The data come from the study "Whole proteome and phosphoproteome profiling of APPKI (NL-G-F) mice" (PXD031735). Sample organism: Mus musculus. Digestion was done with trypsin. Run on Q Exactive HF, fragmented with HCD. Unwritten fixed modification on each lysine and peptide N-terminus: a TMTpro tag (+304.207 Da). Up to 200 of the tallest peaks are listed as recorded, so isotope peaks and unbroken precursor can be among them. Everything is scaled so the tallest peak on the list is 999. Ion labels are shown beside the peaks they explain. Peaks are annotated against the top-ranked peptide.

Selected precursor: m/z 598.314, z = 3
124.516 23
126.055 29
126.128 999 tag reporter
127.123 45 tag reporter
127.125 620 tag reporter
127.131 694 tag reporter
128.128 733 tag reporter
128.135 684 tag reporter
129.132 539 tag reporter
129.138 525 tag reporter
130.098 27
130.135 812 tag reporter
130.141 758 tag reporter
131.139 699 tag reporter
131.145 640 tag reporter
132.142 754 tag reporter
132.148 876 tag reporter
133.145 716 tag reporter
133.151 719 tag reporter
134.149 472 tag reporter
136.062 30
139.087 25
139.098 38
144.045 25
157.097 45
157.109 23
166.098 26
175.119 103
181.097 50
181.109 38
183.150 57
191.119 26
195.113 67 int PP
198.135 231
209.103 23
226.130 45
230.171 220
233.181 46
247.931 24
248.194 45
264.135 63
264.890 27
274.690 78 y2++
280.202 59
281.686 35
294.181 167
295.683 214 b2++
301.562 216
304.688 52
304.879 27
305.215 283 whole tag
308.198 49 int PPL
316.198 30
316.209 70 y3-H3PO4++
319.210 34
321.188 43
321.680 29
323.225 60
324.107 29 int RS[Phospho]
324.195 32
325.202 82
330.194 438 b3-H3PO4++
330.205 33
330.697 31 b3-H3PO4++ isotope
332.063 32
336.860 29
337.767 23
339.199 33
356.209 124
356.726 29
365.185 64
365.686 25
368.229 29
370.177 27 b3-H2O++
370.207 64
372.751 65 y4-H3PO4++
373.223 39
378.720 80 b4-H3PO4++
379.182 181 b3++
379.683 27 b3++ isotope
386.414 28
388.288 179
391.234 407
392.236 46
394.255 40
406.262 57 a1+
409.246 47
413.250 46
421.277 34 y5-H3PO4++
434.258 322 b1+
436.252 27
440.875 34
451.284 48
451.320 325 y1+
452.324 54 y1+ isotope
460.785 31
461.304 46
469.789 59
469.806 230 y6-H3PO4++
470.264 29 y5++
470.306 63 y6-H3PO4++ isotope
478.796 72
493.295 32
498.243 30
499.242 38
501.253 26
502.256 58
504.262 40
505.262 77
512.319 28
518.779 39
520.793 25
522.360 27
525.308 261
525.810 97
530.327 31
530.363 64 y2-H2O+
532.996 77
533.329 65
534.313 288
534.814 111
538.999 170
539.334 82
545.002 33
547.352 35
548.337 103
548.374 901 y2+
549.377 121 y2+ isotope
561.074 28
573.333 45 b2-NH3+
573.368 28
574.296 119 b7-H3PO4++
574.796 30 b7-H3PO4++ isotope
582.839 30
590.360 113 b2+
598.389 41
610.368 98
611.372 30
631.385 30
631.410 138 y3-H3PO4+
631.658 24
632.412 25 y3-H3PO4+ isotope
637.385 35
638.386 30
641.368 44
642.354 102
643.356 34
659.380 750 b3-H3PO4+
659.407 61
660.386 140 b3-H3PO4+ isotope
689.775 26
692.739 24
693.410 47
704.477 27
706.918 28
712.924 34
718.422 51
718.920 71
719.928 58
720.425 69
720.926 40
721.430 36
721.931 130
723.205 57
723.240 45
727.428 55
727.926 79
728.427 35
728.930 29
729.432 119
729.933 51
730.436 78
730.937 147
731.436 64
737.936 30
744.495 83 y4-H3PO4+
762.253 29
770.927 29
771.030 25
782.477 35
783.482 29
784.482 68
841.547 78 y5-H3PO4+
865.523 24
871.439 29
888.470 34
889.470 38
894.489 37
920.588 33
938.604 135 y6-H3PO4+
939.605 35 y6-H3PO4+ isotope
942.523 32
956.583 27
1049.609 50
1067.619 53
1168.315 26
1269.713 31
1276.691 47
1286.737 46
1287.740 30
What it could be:
1. ERS[Phospho]PPLT[Phospho]PK (high)
Molecular formula: C61[13C]14H129N15[15N]4O26P2
Bond coverage: 6 of 8
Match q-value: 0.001
Protein: Jouberin (Ahi1, Q8K3E5)
Residues: 972-980
Taxon: Mus musculus